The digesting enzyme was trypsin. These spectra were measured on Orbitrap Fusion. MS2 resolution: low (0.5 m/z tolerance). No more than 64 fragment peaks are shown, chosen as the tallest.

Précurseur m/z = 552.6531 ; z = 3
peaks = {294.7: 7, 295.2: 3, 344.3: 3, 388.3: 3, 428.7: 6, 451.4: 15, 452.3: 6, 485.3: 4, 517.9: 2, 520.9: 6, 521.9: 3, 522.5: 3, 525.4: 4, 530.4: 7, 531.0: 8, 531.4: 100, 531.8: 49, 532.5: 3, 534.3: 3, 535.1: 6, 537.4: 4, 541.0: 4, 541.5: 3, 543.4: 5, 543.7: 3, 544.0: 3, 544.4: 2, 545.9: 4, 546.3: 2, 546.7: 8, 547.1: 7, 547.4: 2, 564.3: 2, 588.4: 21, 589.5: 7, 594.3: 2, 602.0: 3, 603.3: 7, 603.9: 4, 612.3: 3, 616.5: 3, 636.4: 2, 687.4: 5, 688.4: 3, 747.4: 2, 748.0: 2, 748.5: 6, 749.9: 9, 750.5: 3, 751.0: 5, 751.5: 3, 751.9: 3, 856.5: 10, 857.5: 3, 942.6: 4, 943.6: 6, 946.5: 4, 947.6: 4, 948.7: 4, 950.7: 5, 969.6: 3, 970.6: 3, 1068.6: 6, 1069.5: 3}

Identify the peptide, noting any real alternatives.
- (tmtpro)-M(ox)FQEIVHK(tmtpro) (99%)

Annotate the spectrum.
451.4 is y1; 588.4 is y2; 589.5 is y2 iso1; 687.4 is y3; 688.4 is y3 iso1; 856.5 is b4; 857.5 is b4 iso1; 969.6 is b5; 1068.6 is b6; 1069.5 is b6 iso1

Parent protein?
Carnosine dipeptidase 1 (CNDP1, A0A1D5RC16), residues 461 to 468; the same sequence is also encoded elsewhere (other genes: 1).

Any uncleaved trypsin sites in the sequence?
No missed sites.

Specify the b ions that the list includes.
b4, b5 and b6.

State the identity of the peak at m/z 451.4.
The ion y1 accounts for m/z 451.4: the last residue (K), charge 1+.